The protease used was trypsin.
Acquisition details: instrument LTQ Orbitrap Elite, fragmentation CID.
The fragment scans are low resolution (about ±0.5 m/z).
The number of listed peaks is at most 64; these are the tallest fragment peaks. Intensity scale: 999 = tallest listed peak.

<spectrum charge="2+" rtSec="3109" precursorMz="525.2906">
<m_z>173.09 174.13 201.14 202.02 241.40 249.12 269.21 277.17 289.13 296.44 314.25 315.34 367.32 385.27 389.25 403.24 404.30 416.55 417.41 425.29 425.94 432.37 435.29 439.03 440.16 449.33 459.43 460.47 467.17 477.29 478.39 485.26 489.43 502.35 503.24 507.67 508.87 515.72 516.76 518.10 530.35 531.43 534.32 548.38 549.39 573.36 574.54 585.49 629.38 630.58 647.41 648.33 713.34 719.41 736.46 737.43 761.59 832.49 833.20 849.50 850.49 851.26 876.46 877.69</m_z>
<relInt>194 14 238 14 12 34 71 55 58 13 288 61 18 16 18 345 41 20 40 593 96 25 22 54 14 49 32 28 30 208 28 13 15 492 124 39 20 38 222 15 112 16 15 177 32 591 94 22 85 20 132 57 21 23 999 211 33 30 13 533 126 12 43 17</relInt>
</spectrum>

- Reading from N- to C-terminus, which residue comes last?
  Arginine, written R.

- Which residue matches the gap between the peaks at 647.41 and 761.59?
  A gap of 114.18 fits asparagine (N), residue mass 114.04.

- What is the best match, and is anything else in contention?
  SIIYAVNNR
Probability correct: 99%
Alternatives: none

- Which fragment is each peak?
    173.09 a2
  201.14 b2
  289.13 y2
  314.25 b3
  403.24 y3
  404.30 y3 isotope
  425.29 y7++
  449.33 a4
  459.43 b4-H2O
  477.29 b4
  478.39 b4 isotope
  502.35 y4
  503.24 y4 isotope
  530.35 b5-H2O
  531.43 b5-H2O isotope
  548.38 b5
  549.39 b5 isotope
  573.36 y5
  574.54 y5 isotope
  629.38 b6-H2O
  647.41 b6
  648.33 b6 isotope
  719.41 y6-NH3
  736.46 y6
  737.43 y6 isotope
  761.59 b7
  832.49 y7-NH3
  849.50 y7
  850.49 y7 isotope

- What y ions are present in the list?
  y2, y3, y4, y5, y6 and y7.

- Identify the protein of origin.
  Peptide/nickel transport system substrate-binding protein (HNR31_003217, A0A7W0C114), residues 561 to 569.

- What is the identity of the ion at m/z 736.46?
  m/z 736.46 is assigned as y6, that is, the last 6 residues (YAVNNR), charge 1+.